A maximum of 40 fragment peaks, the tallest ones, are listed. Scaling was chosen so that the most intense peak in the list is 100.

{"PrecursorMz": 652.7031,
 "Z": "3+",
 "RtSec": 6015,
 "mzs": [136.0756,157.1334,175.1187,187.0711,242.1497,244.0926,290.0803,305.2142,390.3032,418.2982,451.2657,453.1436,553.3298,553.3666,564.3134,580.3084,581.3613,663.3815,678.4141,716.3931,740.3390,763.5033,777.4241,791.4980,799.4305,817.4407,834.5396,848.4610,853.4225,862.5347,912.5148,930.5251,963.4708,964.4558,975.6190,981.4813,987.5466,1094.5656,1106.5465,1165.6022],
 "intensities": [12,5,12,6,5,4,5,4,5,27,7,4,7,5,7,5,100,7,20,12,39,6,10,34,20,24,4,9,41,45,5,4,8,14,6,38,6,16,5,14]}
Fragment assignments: 175.12 [y1 +R], 451.27 [y3 +YL], 580.31 [y4 +E], 740.34 [y5 +C[+57.0215]], 853.42 [y6 +I], 981.48 [y7 +Q], 1094.57 [y8 +I], 1165.60 [y9 +A], 418.30 [b1 +[+304.2071]-L], 581.36 [b2 +Y], 678.41 [b3 +P], 791.50 [b4 +L], 862.53 [b5 +A], 975.62 [b6 +I], 963.47 [y7-H2O], 964.46 [y7-NH3], 390.30 [a1], 553.37 [a2], 763.50 [a4], 834.54 [a5], 242.15 [internal-IQ], 290.08 [internal-C[+57.0215]E], 453.14 [internal-C[+57.0215]EY], 136.08 [imm(Y)], 305.21 [tag ion]
Leading candidate: [+304.2071]-LYPLAIQIC[+57.0215]EYLR, probability 99%
Monoisotopic mass: 1955.0875 Da
Precursor mass error: -0.0 ppm
Backbone bonds with an ion: 11 of 12
From protein: Vacuolar protein sorting-associated protein 16 homolog (Vps16, A6HQ90)
Order not fixed by the main ion series: Y11-L12

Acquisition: The sample material stems from Rattus norvegicus. Recorded for this sample: material: hippocampus; time: aged (70 weeks old at start); tmt mix: ethanol gavage and water gavage rats; fraction: 21. Enzyme: trypsin. Data were collected on Q Exactive HF.